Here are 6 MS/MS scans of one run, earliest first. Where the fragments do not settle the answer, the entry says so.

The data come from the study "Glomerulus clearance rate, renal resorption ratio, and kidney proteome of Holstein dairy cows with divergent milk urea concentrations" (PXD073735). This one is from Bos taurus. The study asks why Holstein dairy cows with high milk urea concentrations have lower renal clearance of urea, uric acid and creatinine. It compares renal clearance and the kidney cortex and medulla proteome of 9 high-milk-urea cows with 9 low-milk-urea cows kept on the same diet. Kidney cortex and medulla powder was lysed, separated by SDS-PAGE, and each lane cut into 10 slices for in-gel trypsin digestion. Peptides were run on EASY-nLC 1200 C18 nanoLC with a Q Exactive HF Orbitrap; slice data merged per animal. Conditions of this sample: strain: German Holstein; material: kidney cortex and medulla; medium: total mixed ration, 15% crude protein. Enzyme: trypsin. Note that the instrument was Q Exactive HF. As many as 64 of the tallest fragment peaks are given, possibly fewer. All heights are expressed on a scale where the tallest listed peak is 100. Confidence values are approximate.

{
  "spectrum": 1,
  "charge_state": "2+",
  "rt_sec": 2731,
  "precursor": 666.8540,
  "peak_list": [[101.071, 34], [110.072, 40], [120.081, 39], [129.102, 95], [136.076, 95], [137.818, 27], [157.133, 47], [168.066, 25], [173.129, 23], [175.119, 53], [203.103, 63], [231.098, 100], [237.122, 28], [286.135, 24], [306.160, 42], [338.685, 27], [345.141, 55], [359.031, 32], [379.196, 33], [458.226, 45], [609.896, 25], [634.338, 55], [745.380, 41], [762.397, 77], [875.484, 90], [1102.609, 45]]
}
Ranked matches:
- TENLLQVETTGK | 90%
Formula: C56H97N15O22
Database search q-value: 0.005
Source protein: Phenazine biosynthesis-like domain-containing protein (PBLD, Q2HJF4)
Marked peaks: 231.098 is b2 | 129.102 is y1-H2O | 875.484 is y8 | 762.397 is y7 | 203.103 is a2 | 345.141 is b3 | 634.338 is y6 | 1102.609 is y10 | 458.226 is b4 | 745.380 is y7-NH3 | 101.071 is Imm-Q

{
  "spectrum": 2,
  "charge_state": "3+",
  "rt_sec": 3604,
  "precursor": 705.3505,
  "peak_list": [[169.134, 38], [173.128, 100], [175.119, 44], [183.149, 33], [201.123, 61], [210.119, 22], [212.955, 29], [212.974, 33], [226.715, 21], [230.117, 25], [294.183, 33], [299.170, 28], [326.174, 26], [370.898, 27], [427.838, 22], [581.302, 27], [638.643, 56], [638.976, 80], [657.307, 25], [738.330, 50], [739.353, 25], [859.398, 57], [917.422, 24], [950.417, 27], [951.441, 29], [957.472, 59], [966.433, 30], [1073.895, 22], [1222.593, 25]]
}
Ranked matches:
- VTPVELHDYVQN(deam)HFTSAR | 55%
- VTPVELHDYVQ(deam)NHFTSAR | 25%
Too few site-determining ions to place the modification firmly.
Marked peaks, taking the likeliest candidate: 173.128 is a2 | 638.976 is y16(3+) 13C | 201.123 is b2 | 957.472 is y16(2+) | 859.398 is y14(2+) | 638.643 is y16(3+) | 738.330 is y12(2+) | 175.119 is y1 | 581.302 is y5

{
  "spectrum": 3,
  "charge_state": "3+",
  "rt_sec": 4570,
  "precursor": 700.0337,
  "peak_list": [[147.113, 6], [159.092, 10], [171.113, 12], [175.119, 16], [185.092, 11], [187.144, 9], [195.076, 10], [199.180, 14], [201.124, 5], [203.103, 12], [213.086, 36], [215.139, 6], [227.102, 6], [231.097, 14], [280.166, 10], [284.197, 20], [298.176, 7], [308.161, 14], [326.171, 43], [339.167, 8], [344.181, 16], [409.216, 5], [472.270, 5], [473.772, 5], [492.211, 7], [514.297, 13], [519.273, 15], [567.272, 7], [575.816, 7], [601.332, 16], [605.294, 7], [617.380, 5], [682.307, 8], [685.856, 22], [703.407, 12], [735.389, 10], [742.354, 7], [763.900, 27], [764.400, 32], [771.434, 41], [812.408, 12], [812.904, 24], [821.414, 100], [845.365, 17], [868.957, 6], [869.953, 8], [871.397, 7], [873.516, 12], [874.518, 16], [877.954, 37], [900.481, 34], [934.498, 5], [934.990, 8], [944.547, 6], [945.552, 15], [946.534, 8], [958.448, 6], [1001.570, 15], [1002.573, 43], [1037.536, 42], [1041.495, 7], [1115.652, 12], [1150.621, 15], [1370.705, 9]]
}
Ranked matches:
- ETLLN(deam)GVGYLHEGLSPLER | 98%
Formula: C93H148N24O31
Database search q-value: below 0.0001
Source protein: U5 small nuclear ribonucleoprotein 200 kDa helicase (SNRNP200, E1BH78)
Marked peaks: 821.414 is y15(2+) | 326.171 is b3-H2O | 1037.536 is y9 | 771.434 is y7 | 877.954 is y16(2+) | 213.086 is b2-H2O | 900.481 is y8 | 764.400 is y14(2+) 13C | 763.900 is y14(2+) | 812.904 is y15-NH3(2+) | 685.856 is y12(2+) | 175.119 is y1 | 344.181 is b3 | 601.332 is y5 | 519.273 is y9(2+) | 1150.621 is y10 | 231.097 is b2 | 514.297 is y4 | 812.408 is y15-H2O(2+) | 171.113 is int. GL | 203.103 is a2 | 185.092 is int. SP | 735.389 is y13(2+) | 280.166 is int. LSP-H2O | 187.144 is int. TL-CO | 1370.705 is y12 | 575.816 is y10(2+) | 298.176 is int. LSP | 868.957 is y16-H2O(2+) | 215.139 is int. TL | 201.124 is int. LS | 934.498 is y17(2+)

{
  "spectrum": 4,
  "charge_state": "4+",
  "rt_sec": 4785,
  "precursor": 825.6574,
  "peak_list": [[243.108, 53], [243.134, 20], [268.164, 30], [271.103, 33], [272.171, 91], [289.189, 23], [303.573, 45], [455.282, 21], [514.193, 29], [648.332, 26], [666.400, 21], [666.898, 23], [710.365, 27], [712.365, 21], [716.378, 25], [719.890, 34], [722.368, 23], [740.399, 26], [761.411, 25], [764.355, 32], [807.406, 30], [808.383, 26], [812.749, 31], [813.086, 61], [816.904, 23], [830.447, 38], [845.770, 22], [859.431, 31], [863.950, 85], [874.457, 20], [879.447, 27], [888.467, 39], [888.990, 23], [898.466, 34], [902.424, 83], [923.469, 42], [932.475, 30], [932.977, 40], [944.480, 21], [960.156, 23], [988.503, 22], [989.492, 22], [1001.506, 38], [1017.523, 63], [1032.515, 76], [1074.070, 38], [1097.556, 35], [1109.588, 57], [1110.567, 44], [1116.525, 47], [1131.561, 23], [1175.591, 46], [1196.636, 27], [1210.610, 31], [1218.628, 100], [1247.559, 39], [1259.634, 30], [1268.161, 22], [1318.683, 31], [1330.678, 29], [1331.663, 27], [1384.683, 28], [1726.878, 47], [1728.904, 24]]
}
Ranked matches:
- NSSNQMTVSMALGLHPWIANISDHQYLAAK picked at isotope +2 | 60%
- NSSN(deam)QMTVSMALGLHPWIANISDHQYLAAK picked at isotope +1 | 25%
- NSSNQ(deam)MTVSMALGLHPWIANISDHQYLAAK picked at isotope +1 | 5%
Deamidation and a 13C precursor both add about 1 Da.
Source protein: Carnosine dipeptidase 1 (CNDP1, F1MWP9)
Marked peaks, taking the likeliest candidate: 1218.628 is y22(2+) | 863.950 is y15(2+) | 1032.515 is y9 | 1017.523 is y18(2+) | 813.086 is y22(3+) 13C | 1109.588 is y20(2+) | 1726.878 is y15 | 923.469 is y16-H2O(2+) | 932.977 is y16(2+) 13C | 1247.559 is b12-NH3 | 830.447 is y7 | 1074.070 is y19(2+) | 271.103 is b3-H2O | 812.749 is y22(3+) | 1318.683 is y24(2+) | 1259.634 is y11 | 932.475 is y16(2+) | 514.193 is b5-NH3 | 1330.678 is y12 | 879.447 is y24(3+) | 716.378 is y19(3+) | 289.189 is y3 | 1268.161 is y23(2+) | 845.770 is y23(3+)

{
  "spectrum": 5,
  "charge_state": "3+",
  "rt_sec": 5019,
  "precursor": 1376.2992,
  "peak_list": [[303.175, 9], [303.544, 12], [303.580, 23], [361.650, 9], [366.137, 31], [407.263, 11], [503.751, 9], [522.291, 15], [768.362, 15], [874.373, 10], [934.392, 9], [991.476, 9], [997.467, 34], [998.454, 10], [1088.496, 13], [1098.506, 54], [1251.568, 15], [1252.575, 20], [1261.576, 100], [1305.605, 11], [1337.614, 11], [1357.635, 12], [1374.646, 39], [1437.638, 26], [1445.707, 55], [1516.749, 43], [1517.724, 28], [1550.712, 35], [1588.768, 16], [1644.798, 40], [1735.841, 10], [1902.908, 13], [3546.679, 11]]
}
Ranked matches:
- TGSNLSYDIHYWIGQASSQDEQGAAAIYTTQMDDFLK picked at isotope +2 | 80%
Marked peaks: 1261.576 is y10 | 1445.707 is y12 | 1098.506 is y9 | 1516.749 is y13 | 1644.798 is y15 | 1374.646 is y11 | 1550.712 is b13 | 997.467 is y8 | 1437.638 is b12 | 1252.575 is b11 13C | 522.291 is y4 | 1251.568 is b11 | 768.362 is y6 | 1088.496 is b10 | 1357.635 is y11-NH3 | 407.263 is y3 | 1735.841 is b15

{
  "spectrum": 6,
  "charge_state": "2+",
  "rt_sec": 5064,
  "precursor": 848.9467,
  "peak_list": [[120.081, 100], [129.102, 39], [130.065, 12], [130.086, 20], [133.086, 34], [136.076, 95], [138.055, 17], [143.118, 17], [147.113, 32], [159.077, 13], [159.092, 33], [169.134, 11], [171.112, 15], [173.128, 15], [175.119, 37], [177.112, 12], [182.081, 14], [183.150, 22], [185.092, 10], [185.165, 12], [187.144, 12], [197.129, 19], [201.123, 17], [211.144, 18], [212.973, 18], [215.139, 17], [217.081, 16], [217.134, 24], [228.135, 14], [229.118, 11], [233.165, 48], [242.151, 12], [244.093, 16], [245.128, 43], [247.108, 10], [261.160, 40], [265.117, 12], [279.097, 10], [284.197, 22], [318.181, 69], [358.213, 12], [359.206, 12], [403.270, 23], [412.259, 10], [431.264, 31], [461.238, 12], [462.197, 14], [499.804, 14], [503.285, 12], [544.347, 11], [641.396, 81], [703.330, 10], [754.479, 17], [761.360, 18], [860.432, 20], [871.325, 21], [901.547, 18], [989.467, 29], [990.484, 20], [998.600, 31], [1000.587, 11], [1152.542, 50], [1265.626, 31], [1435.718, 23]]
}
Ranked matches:
- FLGLLYEVEENIEK picked at isotope +1 | 99%
Formula: C79H122N16O25
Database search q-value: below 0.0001
Source protein: E3 SUMO-protein ligase RanBP2 (RANBP2, A0A3Q1LLS4)
Marked peaks: 120.081 is Imm-F | 136.076 is Imm-Y | 318.181 is b3 | 1152.542 is y9 | 233.165 is a2 | 261.160 is b2 | 129.102 is y1-H2O | 147.113 is y1 | 431.264 is b4 | 1265.626 is y10 | 989.467 is y8 | 1435.718 is y12 | 403.270 is a4 | 284.197 is int. LGL | 860.432 is y7 | 130.086 is y1-NH3 | 761.360 is y6 | 201.123 is int. EV-CO | 143.118 is int. LG-CO | 244.093 is int. EN | 171.112 is int. LG | 228.135 is int. NI | 503.285 is y4 | 544.347 is b5 | 229.118 is int. EV